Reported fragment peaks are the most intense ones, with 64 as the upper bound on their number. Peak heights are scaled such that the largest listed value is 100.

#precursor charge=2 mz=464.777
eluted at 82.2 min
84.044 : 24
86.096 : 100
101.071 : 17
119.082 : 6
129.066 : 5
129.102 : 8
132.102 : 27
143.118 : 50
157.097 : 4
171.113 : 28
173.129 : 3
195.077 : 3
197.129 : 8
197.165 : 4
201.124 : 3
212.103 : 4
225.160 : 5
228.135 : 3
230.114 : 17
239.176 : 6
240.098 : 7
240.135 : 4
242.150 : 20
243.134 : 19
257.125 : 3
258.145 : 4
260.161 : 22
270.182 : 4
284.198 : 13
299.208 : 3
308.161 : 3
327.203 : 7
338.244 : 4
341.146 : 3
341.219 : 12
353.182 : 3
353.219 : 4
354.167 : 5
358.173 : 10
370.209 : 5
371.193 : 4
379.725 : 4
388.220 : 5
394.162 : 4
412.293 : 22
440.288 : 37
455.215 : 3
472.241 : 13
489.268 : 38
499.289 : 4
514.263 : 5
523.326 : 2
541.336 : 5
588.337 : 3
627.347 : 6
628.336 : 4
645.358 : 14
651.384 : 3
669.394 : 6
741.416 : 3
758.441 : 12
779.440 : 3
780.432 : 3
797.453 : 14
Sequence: GLLGVTQQL, probability 0.99
Monoisotopic mass: 927.5389 Da | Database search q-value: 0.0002 | Protein match: Protein ILRUN (ILRUN, Q9H6K1) | Location: 183-191 | Neutral mass: 927.539 Da | Order taken from the database: G1-L2
Peak assignments: 132.10 -> y1+, 260.16 -> y2+, 388.22 -> y3+, 489.27 -> y4+, 588.34 -> y5+, 645.36 -> y6+, 758.44 -> y7+, 171.11 -> b2+, 284.20 -> b3+, 341.22 -> b4+, 440.29 -> b5+, 541.34 -> b6+, 669.39 -> b7+, 797.45 -> b8+, 242.15 -> y2-H2O+, 243.13 -> y2-NH3+, 370.21 -> y3-H2O+, 371.19 -> y3-NH3+, 472.24 -> y4-NH3+, 627.35 -> y6-H2O+, 628.34 -> y6-NH3+, 741.42 -> y7-NH3+, 523.33 -> b6-H2O+, 651.38 -> b7-H2O+, 779.44 -> b8-H2O+, 780.43 -> b8-NH3+, 143.12 -> a2+, 412.29 -> a5+, 129.10 -> int. GV-CO, 157.10 -> int. GV, 173.13 -> int. VT-CO, 201.12 -> int. VT, 212.10 -> int. TQ-H2O, 230.11 -> int. TQ, 240.14 -> int. GVT-H2O, 257.13 -> int. QQ, 258.15 -> int. GVT, 270.18 -> int. LGV, 358.17 -> int. TQQ, 84.04 -> immonium Q-NH3, 86.10 -> immonium L/I, 101.07 -> immonium Q

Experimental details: Species of origin: Homo sapiens. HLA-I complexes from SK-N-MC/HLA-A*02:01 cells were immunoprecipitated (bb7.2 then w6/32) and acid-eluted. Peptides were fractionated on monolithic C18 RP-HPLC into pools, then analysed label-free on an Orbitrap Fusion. Experimental condition: run type: fraction series; strain: SK-N-MC expressing HLA-A*02:01; material: cells; health: Ewing sarcoma; treatment: interferon gamma; dose: 100 IU/mL; time: 24 h; extract: HLA class I peptides (bb7.2 immunoprecipitation); fraction: 4. No protease step here; the peptides were measured undigested. The peptide ions were fragmented by HCD; the mass spectrometer was Orbitrap Fusion.